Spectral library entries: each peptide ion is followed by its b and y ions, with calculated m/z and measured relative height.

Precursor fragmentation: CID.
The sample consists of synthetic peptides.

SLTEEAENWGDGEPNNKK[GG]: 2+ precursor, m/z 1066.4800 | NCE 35
- peak_mz: 389.251 i: 60 ann: y2
- peak_mz: 431.214 i: 20 ann: b4
- peak_mz: 503.294 i: 60 ann: y3
- peak_mz: 560.256 i: 30 ann: b5
- peak_mz: 617.337 i: 20 ann: y4
- peak_mz: 631.293 i: 30 ann: b6
- peak_mz: 714.389 i: 999 ann: y5
- peak_mz: 760.336 i: 60 ann: b7
- peak_mz: 786.856 i: 30 ann: y13^2
- peak_mz: 843.432 i: 60 ann: y6
- peak_mz: 851.377 i: 40 ann: y14^2
- peak_mz: 874.379 i: 60 ann: b8
- peak_mz: 900.453 i: 440 ann: y7
- peak_mz: 915.898 i: 30 ann: y15^2
- peak_mz: 966.422 i: 100 ann: y16^2
- peak_mz: 1015.480 i: 120 ann: y8
- peak_mz: 1072.502 i: 80 ann: y9
- peak_mz: 1117.480 i: 30 ann: b10
- peak_mz: 1232.507 i: 120 ann: b11
- peak_mz: 1258.581 i: 160 ann: y10
- peak_mz: 1289.528 i: 10 ann: b12
- peak_mz: 1372.624 i: 170 ann: y11
- peak_mz: 1418.571 i: 220 ann: b13
- peak_mz: 1501.667 i: 80 ann: y12
- peak_mz: 1572.704 i: 90 ann: y13
- peak_mz: 1629.666 i: 10 ann: b15
- peak_mz: 1701.746 i: 20 ann: y14
- peak_mz: 1743.709 i: 10 ann: b16
- peak_mz: 1871.804 i: 40 ann: b17

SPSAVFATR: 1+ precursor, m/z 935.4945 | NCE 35
- peak_mz: 276.167 i: 60 ann: y2
- peak_mz: 343.161 i: 130 ann: b4
- peak_mz: 347.204 i: 110 ann: y3
- peak_mz: 442.230 i: 679 ann: b5
- peak_mz: 494.272 i: 290 ann: y4
- peak_mz: 589.298 i: 430 ann: b6
- peak_mz: 593.341 i: 170 ann: y5
- peak_mz: 660.335 i: 410 ann: b7
- peak_mz: 664.378 i: 529 ann: y6
- peak_mz: 751.410 i: 999 ann: y7
- peak_mz: 761.383 i: 290 ann: b8
- peak_mz: 848.462 i: 160 ann: y8

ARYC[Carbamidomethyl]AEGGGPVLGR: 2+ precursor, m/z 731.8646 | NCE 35
- peak_mz: 228.146 i: 30 ann: b2
- peak_mz: 232.140 i: 40 ann: y2
- peak_mz: 328.198 i: 60 ann: y7^2
- peak_mz: 345.224 i: 50 ann: y3
- peak_mz: 356.709 i: 30 ann: y8^2
- peak_mz: 391.209 i: 50 ann: b3
- peak_mz: 444.293 i: 10 ann: y4
- peak_mz: 461.695 i: 30 ann: b9^2
- peak_mz: 510.222 i: 40 ann: b10^2
- peak_mz: 536.764 i: 10 ann: y11^2
- peak_mz: 541.346 i: 100 ann: y5
- peak_mz: 551.240 i: 70 ann: b4
- peak_mz: 559.756 i: 40 ann: b11^2
- peak_mz: 598.367 i: 100 ann: y6
- peak_mz: 616.298 i: 10 ann: b12^2
- peak_mz: 618.296 i: 40 ann: y12^2
- peak_mz: 622.277 i: 70 ann: b5
- peak_mz: 644.809 i: 20 ann: b13^2
- peak_mz: 655.389 i: 120 ann: y7
- peak_mz: 696.346 i: 50 ann: y13^2
- peak_mz: 712.410 i: 999 ann: y8
- peak_mz: 751.319 i: 480 ann: b6
- peak_mz: 808.341 i: 50 ann: b7
- peak_mz: 841.453 i: 250 ann: y9
- peak_mz: 865.362 i: 70 ann: b8
- peak_mz: 912.490 i: 340 ann: y10
- peak_mz: 922.384 i: 220 ann: b9
- peak_mz: 1019.436 i: 10 ann: b10
- peak_mz: 1072.520 i: 190 ann: y11
- peak_mz: 1118.505 i: 350 ann: b11
- peak_mz: 1231.589 i: 130 ann: b12
- peak_mz: 1235.584 i: 400 ann: y12
- peak_mz: 1288.610 i: 180 ann: b13

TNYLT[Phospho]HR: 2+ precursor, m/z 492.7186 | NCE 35
- peak_mz: 175.119 i: 160 ann: y1
- peak_mz: 216.098 i: 809 ann: b2
- peak_mz: 303.642 i: 10 ann: y4^2
- peak_mz: 312.178 i: 480 ann: y2
- peak_mz: 379.161 i: 649 ann: b3
- peak_mz: 385.173 i: 500 ann: y5^2
- peak_mz: 405.663 i: 50 ann: b6^2
- peak_mz: 442.195 i: 410 ann: y6^2
- peak_mz: 606.276 i: 480 ann: y4
- peak_mz: 769.339 i: 999 ann: y5
- peak_mz: 810.318 i: 80 ann: b6
- peak_mz: 883.382 i: 10 ann: y6

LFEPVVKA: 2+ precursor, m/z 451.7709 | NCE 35
- peak_mz: 218.150 i: 110 ann: y2
- peak_mz: 261.160 i: 629 ann: b2
- peak_mz: 317.218 i: 30 ann: y3
- peak_mz: 321.695 i: 10 ann: y6^2
- peak_mz: 390.202 i: 370 ann: b3
- peak_mz: 395.229 i: 30 ann: y7^2
- peak_mz: 407.247 i: 130 ann: b7^2
- peak_mz: 416.287 i: 30 ann: y4
- peak_mz: 513.340 i: 829 ann: y5
- peak_mz: 586.324 i: 30 ann: b5
- peak_mz: 642.382 i: 999 ann: y6
- peak_mz: 685.392 i: 220 ann: b6
- peak_mz: 789.451 i: 100 ann: y7
- peak_mz: 813.487 i: 10 ann: b7

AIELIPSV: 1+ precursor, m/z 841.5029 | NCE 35
- peak_mz: 302.171 i: 30 ann: y3
- peak_mz: 314.171 i: 90 ann: b3
- peak_mz: 415.255 i: 10 ann: y4
- peak_mz: 427.255 i: 490 ann: b4
- peak_mz: 540.339 i: 999 ann: b5
- peak_mz: 637.392 i: 20 ann: b6
- peak_mz: 724.424 i: 30 ann: b7

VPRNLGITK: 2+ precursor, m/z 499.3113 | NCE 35
- peak_mz: 147.113 i: 60 ann: y1
- peak_mz: 248.160 i: 330 ann: y2
- peak_mz: 319.193 i: 10 ann: b6^2
- peak_mz: 353.230 i: 40 ann: b3
- peak_mz: 361.245 i: 100 ann: y3
- peak_mz: 375.735 i: 20 ann: b7^2
- peak_mz: 401.251 i: 50 ann: y7^2
- peak_mz: 418.266 i: 80 ann: y4
- peak_mz: 426.259 i: 60 ann: b8^2
- peak_mz: 449.777 i: 569 ann: y8^2
- peak_mz: 467.272 i: 140 ann: b4
- peak_mz: 531.350 i: 30 ann: y5
- peak_mz: 580.357 i: 80 ann: b5
- peak_mz: 637.378 i: 200 ann: b6
- peak_mz: 645.393 i: 40 ann: y6
- peak_mz: 750.462 i: 999 ann: b7
- peak_mz: 801.494 i: 30 ann: y7
- peak_mz: 851.510 i: 400 ann: b8
- peak_mz: 898.547 i: 40 ann: y8